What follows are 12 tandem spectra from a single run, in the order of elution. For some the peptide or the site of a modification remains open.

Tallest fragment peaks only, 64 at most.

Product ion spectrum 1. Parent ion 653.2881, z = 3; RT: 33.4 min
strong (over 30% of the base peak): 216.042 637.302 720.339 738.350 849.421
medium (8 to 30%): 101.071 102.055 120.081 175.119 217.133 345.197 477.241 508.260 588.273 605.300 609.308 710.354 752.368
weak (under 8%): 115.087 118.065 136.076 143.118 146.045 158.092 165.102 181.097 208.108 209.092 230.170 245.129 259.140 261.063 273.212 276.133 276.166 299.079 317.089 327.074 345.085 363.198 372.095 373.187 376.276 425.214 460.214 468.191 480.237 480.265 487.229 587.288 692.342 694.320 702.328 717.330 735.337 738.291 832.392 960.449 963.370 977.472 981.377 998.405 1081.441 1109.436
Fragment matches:
175.119 → y1
276.166 → y2
363.198 → y3
477.241 → y4
605.300 → y5
752.368 → y6
849.421 → y7
425.214 → y7^2
977.472 → y8
345.197 → b1
508.260 → b2
637.302 → b3
738.350 → b4
981.377 → b5
1109.436 → b6
158.092 → y1-NH3
259.140 → y2-NH3
460.214 → y4-NH3
587.288 → y5-H2O
588.273 → y5-NH3
735.337 → y6-NH3
832.392 → y7-NH3
960.449 → y8-NH3
480.237 → y8-H2O^2
720.339 → b4-H2O
963.370 → b5-H2O
480.265 → a2
609.308 → a3
710.354 → a4
1081.441 → a6
217.133 → int. PF-CO
245.129 → int. PF
276.133 → int. FQ
317.089 → int. TY[Phospho]-CO
327.074 → int. TY[Phospho]-H2O
345.085 → int. TY[Phospho]
372.095 → int. Y[Phospho]Q
373.187 → int. QPF
487.229 → int. PFQN
101.071 → imm Q
102.055 → imm E
120.081 → imm F
136.076 → imm Y
216.042 → imm Y(ph)
230.170 → tag ion
Proposed sequence: [TMT6plex]-DYETY[Phospho]QPFQNSTR [99%]
Explained intensity: 90% | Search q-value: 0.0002 | Stretches of unproven order: none

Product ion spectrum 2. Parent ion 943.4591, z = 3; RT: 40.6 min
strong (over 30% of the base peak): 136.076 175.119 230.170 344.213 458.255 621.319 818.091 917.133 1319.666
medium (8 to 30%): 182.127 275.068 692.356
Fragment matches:
175.119 → y1
344.213 → b1
458.255 → b2
621.319 → b3
692.356 → b4
136.076 → imm Y
230.170 → tag ion
Proposed sequence: [TMT6plex]-NNYALNTTATYAEPY[Phospho]RPIQYR [35%] / [TMT6plex]-NNYALNTTATY[Phospho]AEPYRPIQYR [25%] / [TMT6plex]-NNYALNTTATYAEPYRPIQY[Phospho]R [10%] / [TMT6plex]-NNYALNT[Phospho]TATYAEPYRPIQYR [5%]
Same sequence; the site is what is uncertain.

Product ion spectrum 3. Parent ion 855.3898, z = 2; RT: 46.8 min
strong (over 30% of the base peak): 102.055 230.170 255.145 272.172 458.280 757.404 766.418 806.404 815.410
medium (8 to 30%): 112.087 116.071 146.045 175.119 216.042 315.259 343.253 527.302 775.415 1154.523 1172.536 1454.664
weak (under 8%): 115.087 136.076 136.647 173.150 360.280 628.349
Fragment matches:
175.119 → y1
272.172 → y2
343.253 → b1
458.280 → b2
255.145 → y2-NH3
1154.523 → y9-H3PO4
527.302 → b3-H3PO4
628.349 → b4-H3PO4
757.404 → b5-H3PO4
315.259 → a1
806.404 → p-H3PO4^2
102.055 → imm E
112.087 → imm R-NH3
136.076 → imm Y
216.042 → imm Y(ph)
230.170 → tag ion
Proposed sequence: [TMT6plex]-IDS[Phospho]TEVIY[Phospho]QPR [85%] / [TMT6plex]-IDST[Phospho]EVIY[Phospho]QPR [15%]
Same sequence; the site is what is uncertain.
Explained intensity: 74% | Stretches of unproven order: S3-Q9

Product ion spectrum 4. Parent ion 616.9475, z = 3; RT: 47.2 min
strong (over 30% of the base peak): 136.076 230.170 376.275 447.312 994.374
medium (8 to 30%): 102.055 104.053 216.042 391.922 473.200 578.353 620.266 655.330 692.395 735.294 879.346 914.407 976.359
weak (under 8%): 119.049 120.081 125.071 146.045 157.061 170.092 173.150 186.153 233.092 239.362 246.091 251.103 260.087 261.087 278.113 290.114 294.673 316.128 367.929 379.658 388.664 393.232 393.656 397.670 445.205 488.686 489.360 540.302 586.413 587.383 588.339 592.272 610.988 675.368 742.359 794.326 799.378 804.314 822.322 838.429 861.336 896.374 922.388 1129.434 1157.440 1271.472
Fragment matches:
376.275 → y1
447.312 → y2
578.353 → y3
692.395 → y4
473.200 → b1
620.266 → b2
735.294 → b3
822.322 → b4
879.346 → b5
994.374 → b6
1157.440 → b7
1271.472 → b8
675.368 → y4-NH3
838.429 → y5-NH3
804.314 → b4-H2O
861.336 → b5-H2O
976.359 → b6-H2O
445.205 → a1
592.272 → a2
794.326 → a4
246.091 → int. NM
260.087 → int. DSG
278.113 → int. YN
104.053 → imm M
120.081 → imm F
136.076 → imm Y
216.042 → imm Y(ph)
230.170 → tag ion
Proposed sequence: [TMT6plex]-Y[Phospho]FDSGDYNMAK[TMT6plex] [99%]
Explained intensity: 79% | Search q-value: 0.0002 | Stretches of unproven order: none

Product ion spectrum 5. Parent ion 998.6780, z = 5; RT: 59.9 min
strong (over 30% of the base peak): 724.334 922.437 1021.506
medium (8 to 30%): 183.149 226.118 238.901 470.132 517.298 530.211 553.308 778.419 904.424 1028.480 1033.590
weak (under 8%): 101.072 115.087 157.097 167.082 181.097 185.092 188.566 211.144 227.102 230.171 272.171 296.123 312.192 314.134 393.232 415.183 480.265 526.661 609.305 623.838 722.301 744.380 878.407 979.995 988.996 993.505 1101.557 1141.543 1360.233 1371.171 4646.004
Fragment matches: none made
Proposed sequence: not identified

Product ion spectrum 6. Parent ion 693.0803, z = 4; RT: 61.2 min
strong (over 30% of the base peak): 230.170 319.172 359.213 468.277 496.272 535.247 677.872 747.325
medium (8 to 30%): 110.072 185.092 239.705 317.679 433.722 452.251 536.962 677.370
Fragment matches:
319.172 → y3
535.247 → y5
747.325 → y7
359.213 → b1
496.272 → b2
677.370 → b8^2
468.277 → a2
185.092 → int. PS
110.072 → imm H
230.170 → tag ion
Proposed sequence: [TMT6plex]-EHPSQGMK[TMT6plex]PTY[Phospho]LDPDTDSGR [75%] / [TMT6plex]-EHPSQGMK[TMT6plex]PT[Phospho]YLDPDTDSGR [10%]
Same sequence; the site is what is uncertain.

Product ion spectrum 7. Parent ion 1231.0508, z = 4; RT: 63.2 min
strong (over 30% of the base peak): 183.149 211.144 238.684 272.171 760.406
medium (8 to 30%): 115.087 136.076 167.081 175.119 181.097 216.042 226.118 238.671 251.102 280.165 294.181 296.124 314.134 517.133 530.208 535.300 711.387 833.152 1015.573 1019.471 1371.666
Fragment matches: none made
Proposed sequence: unknown

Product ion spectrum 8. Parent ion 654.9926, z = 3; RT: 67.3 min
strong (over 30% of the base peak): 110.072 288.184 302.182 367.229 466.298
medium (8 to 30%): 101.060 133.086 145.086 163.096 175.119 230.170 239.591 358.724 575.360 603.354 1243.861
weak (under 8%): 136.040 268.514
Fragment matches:
175.119 → y1
367.229 → b1
466.298 → b2
603.354 → b3
302.182 → b3^2
358.724 → b4^2
575.360 → a3
110.072 → imm H
230.170 → tag ion
Proposed sequence: [TMT6plex]-HVHLENATEY[Phospho]ATLR [70%] / [TMT6plex]-HVHLENAT[Phospho]EYATLR [10%] / [TMT6plex]-HVHLENATEYAT[Phospho]LR [5%]
Same sequence; the site is what is uncertain.

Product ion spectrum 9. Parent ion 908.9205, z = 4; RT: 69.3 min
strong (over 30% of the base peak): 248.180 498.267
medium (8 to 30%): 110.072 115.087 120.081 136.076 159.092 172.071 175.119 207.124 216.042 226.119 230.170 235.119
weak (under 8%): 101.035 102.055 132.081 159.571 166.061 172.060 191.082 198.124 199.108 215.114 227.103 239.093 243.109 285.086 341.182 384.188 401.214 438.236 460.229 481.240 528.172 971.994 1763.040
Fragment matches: none made
Proposed sequence: unknown

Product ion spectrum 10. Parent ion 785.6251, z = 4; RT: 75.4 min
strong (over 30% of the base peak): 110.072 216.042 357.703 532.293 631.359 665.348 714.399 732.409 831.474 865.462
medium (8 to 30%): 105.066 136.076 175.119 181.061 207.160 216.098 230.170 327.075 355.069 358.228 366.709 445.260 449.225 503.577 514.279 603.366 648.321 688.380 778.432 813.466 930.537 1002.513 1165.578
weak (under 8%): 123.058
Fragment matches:
175.119 → y1
665.348 → y5
778.432 → y6
865.462 → y7
1002.513 → y8
1165.578 → y9
358.228 → b1
445.260 → b2
532.293 → b3
631.359 → b4
732.409 → b5
831.474 → b6
930.537 → b7
648.321 → y5-NH3
514.279 → b3-H2O
714.399 → b5-H2O
813.466 → b6-H2O
603.366 → a4
216.098 → int. SQ
110.072 → imm H
136.076 → imm Y
216.042 → imm Y(ph)
230.170 → tag ion
Proposed sequence: [TMT6plex]-QSSVTVVSQY[Phospho]DNLEDYHSLPQHQR [55%] / [TMT6plex]-QSSVTVVS[Phospho]QYDNLEDYHSLPQHQR [40%]
Same sequence; the site is what is uncertain.

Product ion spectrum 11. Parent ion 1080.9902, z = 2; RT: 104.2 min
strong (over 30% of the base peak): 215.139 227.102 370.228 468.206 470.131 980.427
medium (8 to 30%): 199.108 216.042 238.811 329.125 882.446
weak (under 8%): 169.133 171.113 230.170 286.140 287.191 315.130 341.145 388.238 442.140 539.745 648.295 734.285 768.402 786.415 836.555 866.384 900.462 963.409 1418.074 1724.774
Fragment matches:
215.139 → y2
287.191 → b1
468.206 → b2
866.384 → b6
980.427 → b7
370.228 → b2-H3PO4
648.295 → b4-H2O
768.402 → b6-H3PO4
882.446 → b7-H3PO4
963.409 → b7-NH3
171.113 → int. LG
199.108 → int. PT
227.102 → int. PE
286.140 → int. GLD
315.130 → int. AEN
341.145 → int. ENP
470.131 → int. PEY[Phospho]
216.042 → imm Y(ph)
230.170 → tag ion
Proposed sequence: [TMT6plex]-GT[Phospho]PTAENPEY[Phospho]LGLDVPV [90%]
Explained intensity: 85% | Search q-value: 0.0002 | Stretches of unproven order: P3-E6, P8-V15, P16-V17

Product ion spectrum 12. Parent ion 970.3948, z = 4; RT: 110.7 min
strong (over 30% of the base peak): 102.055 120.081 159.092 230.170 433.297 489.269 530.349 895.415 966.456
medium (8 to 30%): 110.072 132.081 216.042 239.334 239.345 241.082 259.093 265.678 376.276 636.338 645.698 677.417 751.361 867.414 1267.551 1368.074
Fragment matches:
376.276 → y1
433.297 → y2
530.349 → y3
265.678 → y3^2
677.417 → y4
489.269 → b3
636.338 → b4
751.361 → b5
895.415 → b7
966.456 → b8
1267.551 → b10
241.082 → int. EE-H2O
259.093 → int. EE
102.055 → imm E
110.072 → imm H
120.081 → imm F
159.092 → imm W
216.042 → imm Y(ph)
230.170 → tag ion
Proposed sequence: [TMT6plex]-MAGFDGSAWDEEEEEPPDHQY[Phospho]Y[Phospho]NDFPGK[TMT6plex] [90%]
Explained intensity: 88% | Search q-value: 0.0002 | Stretches of unproven order: M1-G3, G6-S7, W9-D10, E11-D24

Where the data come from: Sample source (organism): Homo sapiens. The study examines tyrosine kinase signaling networks downstream of HER2 inhibition in HER2-positive breast cancer cells, using a HER2-targeting DARPin, to look for a common adaptive response program. Phosphotyrosine peptides were enriched and quantified label-free by LC-MS. The sample: material: epithelial cells; health: HER2-positive breast cancer; extract: phosphotyrosine immunoprecipitation and IMAC phosphopeptide enrichment. Enzyme: trypsin. Precursors were fragmented using HCD; instrument: Q Exactive.